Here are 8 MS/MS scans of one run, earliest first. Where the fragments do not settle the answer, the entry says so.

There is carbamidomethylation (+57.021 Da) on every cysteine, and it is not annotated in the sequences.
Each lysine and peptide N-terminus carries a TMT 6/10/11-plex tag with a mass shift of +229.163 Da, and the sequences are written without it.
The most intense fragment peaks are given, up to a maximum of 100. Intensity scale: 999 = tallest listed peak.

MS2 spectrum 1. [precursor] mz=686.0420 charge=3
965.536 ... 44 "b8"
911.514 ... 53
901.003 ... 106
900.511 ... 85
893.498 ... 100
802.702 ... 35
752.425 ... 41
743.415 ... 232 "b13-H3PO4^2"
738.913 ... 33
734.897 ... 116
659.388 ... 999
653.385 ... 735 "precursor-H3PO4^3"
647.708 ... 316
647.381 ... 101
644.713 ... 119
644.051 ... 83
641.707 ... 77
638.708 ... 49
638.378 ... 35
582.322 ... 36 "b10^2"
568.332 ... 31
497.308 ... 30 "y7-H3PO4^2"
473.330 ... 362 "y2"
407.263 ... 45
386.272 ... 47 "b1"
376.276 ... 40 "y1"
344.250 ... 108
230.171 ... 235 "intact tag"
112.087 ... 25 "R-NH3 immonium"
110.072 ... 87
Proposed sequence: RSPGPGPSPTPRS(ph)PK - more likely than not; else RSPGPGPSPT(ph)PRSPK - less likely

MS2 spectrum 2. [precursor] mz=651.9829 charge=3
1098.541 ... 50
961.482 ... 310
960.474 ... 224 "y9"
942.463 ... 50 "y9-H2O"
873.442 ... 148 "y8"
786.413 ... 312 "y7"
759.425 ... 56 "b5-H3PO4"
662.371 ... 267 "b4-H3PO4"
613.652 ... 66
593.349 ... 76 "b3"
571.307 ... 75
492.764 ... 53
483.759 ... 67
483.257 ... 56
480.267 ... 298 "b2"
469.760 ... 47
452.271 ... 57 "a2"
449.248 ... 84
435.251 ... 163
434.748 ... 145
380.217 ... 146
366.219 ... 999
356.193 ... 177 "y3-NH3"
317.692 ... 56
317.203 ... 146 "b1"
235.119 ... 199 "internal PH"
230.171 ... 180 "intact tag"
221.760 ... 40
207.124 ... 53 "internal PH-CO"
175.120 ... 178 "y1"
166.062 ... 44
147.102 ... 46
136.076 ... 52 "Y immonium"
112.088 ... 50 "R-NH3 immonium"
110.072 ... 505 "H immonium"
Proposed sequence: SYIS(ph)PHSSPSQTPTR - almost certain
Theoretical neutral mass: 1952.9196 Da

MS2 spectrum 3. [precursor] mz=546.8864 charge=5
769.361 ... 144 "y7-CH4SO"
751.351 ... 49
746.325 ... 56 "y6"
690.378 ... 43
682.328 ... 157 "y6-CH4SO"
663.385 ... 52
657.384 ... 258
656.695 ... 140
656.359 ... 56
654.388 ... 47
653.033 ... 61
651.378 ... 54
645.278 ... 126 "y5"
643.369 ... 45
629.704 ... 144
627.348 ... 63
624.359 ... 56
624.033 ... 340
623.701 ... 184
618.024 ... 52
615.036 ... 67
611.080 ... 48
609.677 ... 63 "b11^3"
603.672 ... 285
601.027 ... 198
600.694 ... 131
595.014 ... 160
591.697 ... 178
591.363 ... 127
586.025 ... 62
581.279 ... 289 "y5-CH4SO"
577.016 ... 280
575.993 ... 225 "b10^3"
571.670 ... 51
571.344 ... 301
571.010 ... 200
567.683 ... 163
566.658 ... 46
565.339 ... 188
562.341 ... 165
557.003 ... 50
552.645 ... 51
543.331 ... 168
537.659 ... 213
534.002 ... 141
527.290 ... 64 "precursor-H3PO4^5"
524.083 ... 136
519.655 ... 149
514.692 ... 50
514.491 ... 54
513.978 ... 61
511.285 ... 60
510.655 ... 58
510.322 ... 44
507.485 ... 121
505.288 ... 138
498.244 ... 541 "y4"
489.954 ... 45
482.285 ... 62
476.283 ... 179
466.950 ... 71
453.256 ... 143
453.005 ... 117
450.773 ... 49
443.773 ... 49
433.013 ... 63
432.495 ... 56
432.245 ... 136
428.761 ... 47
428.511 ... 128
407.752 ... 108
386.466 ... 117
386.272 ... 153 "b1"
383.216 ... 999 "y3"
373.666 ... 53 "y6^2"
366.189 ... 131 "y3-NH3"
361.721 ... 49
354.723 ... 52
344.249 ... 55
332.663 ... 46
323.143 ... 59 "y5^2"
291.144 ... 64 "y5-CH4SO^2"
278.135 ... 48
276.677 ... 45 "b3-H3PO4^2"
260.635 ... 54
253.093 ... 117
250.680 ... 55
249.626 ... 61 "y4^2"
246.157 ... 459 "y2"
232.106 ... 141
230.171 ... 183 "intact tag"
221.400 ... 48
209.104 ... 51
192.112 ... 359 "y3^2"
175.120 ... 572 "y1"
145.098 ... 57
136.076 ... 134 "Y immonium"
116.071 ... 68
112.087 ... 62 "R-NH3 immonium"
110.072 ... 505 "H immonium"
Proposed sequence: RPS(ph)QRSKYLATASTM(ox)DHAR - about even; else RPSQRSKYLATAS(ph)TM(ox)DHAR - less likely; else RPSQRS(ph)KYLATASTM(ox)DHAR - less likely; else RPSQRSKYLAT(ph)ASTM(ox)DHAR - less likely

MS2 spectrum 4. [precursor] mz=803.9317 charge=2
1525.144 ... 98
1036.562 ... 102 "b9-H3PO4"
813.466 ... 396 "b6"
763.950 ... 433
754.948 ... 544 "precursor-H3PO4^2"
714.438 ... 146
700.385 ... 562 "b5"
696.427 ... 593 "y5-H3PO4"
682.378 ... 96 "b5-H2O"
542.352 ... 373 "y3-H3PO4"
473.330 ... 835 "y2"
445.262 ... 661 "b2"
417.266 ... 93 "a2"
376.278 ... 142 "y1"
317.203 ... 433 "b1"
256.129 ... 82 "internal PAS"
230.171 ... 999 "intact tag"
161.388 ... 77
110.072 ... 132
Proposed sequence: SQPASIPGS(ph)PK - almost certain
Theoretical neutral mass: 1605.8533 Da

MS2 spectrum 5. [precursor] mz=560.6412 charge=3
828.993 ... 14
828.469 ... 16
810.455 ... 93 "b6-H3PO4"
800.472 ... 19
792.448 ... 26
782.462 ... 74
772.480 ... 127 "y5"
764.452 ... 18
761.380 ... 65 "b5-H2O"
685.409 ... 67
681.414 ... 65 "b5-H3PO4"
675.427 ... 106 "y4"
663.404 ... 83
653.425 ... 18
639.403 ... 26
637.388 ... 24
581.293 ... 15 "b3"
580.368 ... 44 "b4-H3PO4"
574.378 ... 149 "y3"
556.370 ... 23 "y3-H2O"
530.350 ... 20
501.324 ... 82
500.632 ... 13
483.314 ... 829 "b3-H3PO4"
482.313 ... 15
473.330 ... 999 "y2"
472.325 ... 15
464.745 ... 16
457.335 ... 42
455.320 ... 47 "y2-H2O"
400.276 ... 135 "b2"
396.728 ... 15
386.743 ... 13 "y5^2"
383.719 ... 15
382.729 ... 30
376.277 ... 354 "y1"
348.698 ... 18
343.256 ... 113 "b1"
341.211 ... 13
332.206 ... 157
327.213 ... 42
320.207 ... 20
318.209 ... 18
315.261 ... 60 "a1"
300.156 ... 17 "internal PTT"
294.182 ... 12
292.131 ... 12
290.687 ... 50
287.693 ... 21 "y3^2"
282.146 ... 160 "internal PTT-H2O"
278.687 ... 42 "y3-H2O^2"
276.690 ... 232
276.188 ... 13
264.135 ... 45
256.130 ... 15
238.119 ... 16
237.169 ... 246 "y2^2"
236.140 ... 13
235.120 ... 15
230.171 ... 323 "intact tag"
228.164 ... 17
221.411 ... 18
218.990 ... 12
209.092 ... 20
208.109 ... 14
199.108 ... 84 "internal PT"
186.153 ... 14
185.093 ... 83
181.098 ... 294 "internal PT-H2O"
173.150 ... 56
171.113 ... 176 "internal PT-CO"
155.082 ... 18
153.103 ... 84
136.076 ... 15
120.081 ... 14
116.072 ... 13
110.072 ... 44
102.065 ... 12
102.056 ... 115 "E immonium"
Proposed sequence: LGT(ph)PTEPTTPK - almost certain
Theoretical neutral mass: 1678.8948 Da

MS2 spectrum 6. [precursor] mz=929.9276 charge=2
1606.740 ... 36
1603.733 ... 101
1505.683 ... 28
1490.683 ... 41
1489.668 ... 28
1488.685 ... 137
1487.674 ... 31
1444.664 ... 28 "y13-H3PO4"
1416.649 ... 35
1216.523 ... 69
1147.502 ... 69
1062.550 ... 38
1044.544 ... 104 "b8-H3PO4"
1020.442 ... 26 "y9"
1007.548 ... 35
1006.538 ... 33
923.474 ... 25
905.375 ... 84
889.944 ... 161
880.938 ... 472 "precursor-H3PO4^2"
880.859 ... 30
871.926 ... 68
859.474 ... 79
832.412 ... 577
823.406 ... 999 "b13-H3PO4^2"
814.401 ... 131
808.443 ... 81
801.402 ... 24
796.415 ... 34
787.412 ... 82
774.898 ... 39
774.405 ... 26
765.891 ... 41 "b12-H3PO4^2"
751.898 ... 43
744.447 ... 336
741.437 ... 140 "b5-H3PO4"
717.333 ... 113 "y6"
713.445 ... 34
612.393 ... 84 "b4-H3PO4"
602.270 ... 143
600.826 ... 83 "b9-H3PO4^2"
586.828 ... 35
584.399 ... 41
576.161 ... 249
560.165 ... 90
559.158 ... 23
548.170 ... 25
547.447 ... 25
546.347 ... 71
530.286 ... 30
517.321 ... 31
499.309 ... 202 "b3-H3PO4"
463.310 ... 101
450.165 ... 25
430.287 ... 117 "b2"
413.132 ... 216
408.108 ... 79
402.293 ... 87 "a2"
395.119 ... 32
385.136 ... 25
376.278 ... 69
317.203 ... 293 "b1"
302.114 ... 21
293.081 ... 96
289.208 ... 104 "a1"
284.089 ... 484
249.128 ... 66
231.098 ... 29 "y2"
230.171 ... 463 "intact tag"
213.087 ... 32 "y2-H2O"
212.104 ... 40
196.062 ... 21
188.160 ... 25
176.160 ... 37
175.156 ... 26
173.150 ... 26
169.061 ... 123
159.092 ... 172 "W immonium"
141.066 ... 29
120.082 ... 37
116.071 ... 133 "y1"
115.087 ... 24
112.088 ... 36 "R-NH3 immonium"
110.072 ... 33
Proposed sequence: SLS(ph)LESTDRGSWDP - highly likely
Theoretical neutral mass: 1857.8349 Da

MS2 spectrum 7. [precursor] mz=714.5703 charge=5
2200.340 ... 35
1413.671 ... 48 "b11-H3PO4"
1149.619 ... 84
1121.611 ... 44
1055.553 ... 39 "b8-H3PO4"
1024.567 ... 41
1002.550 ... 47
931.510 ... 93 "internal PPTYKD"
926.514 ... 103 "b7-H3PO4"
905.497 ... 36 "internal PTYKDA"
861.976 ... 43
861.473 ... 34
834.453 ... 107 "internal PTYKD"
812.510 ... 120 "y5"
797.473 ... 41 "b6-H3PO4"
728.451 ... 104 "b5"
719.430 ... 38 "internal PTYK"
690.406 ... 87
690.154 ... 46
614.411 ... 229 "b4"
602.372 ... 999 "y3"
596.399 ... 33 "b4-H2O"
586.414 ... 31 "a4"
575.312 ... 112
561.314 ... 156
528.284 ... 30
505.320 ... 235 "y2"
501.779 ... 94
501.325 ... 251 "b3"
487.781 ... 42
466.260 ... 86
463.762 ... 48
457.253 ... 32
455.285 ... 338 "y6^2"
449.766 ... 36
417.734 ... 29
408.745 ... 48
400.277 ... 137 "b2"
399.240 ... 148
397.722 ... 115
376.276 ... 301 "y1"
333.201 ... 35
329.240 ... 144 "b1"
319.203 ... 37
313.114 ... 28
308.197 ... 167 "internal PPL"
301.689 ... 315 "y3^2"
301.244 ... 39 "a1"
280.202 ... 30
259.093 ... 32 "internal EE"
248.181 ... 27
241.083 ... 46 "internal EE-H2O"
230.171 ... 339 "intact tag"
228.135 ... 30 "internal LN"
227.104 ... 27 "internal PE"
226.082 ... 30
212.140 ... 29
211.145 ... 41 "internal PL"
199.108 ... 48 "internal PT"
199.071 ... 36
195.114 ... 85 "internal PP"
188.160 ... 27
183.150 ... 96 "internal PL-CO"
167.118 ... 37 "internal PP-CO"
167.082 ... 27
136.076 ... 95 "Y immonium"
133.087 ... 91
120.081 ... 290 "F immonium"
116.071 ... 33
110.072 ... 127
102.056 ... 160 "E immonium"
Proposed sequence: VATLNS(ph)EEENDPPTYKDAFPPLPEK - almost certain
Theoretical neutral mass: 3567.7994 Da

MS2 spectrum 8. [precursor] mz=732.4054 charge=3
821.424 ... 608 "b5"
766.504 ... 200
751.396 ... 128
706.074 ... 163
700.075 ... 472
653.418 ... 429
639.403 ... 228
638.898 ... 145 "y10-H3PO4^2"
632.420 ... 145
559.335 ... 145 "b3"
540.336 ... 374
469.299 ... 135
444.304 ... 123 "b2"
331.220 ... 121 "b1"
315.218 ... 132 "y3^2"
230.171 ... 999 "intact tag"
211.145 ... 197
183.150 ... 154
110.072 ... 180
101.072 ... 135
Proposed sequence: TLDFDPLLSPAS(ph)PKR - about even; else TLDFDPLLS(ph)PASPKR - less likely

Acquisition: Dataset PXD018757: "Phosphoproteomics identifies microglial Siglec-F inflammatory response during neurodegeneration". Sampled organism(s): Mus musculus. Sample conditions: method: TMT labelled, phosphopeptide enrichment, LC-MS/MS. The protein sample was treated with trypsin for digestion. Peptides were fragmented with HCD.